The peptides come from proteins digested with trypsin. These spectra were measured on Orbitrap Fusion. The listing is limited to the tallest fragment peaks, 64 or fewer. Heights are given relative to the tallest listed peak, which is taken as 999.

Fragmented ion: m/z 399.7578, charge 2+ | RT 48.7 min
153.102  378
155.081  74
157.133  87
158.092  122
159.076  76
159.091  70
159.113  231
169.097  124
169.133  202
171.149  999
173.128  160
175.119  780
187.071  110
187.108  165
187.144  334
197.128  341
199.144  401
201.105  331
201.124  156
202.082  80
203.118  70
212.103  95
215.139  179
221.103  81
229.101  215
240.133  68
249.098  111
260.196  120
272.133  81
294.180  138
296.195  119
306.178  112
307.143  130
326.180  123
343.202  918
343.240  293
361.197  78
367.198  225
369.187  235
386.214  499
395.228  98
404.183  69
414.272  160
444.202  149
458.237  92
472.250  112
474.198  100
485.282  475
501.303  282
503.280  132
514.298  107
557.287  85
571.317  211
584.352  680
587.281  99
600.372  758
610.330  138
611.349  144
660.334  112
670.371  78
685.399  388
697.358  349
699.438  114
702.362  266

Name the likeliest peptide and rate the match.
VVVSAPVK
Confidence: high
Could also be: -

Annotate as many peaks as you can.
a2: 171.149
b2: 199.144
y4: 414.272
y5: 501.303
y6: 600.372
y7: 699.438

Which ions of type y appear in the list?
y4, y5, y6 and y7.

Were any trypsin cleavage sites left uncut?
No missed cleavages.